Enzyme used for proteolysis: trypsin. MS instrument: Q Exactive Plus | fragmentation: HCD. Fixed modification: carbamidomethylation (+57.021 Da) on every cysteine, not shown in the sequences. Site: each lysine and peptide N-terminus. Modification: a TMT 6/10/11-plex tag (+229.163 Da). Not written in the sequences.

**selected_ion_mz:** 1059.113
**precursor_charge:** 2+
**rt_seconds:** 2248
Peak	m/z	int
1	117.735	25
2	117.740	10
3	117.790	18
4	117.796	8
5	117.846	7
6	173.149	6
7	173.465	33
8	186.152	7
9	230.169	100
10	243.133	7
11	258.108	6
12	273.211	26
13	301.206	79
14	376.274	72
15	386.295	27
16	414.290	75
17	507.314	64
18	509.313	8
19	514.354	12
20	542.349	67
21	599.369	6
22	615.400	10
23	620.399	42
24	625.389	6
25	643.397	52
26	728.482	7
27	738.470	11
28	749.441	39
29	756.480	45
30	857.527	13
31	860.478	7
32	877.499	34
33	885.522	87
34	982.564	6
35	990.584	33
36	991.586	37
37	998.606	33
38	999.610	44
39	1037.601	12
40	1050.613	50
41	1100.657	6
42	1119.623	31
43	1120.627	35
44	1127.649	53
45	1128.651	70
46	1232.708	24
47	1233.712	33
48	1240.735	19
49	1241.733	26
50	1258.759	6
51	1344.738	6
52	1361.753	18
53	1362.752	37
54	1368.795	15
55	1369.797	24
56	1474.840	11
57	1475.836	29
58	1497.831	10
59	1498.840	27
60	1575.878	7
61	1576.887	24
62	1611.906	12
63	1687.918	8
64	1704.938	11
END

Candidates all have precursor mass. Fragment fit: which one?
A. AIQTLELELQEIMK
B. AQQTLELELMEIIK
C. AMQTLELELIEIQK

Chosen: A (AIQTLELELQEIMK).

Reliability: secure
Fragment assignments:
* 376.27 = y(1)
* 507.31 = y(2)
* 620.40 = y(3)
* 749.44 = y(4)
* 877.50 = y(5)
* 990.58 = y(6)
* 1119.62 = y(7)
* 1232.71 = y(8)
* 1361.75 = y(9)
* 1474.84 = y(10)
* 1575.88 = y(11)
* 301.21 = b(1)
* 414.29 = b(2)
* 542.35 = b(3)
* 643.40 = b(4)
* 756.48 = b(5)
* 885.52 = b(6)
* 998.61 = b(7)
* 1127.65 = b(8)
* 1240.74 = b(9)
* 1368.80 = b(10)
* 1497.83 = b(11)
* 860.48 = y(5)-NH3
* 625.39 = b(4)-H2O
* 738.47 = b(5)-H2O
* 273.21 = a(1)
* 386.30 = a(2)
* 514.35 = a(3)
* 615.40 = a(4)
* 728.48 = a(5)
* 857.53 = a(6)
* 243.13 = LE internal
* 258.11 = QE internal
* 230.17 = intact tag
* 991.59 = y(6) M+1
* 1120.63 = y(7) M+1
* 1128.65 = b(8) M+1
* 1233.71 = y(8) M+1
* 1241.73 = b(9) M+1
* 1369.80 = b(10) M+1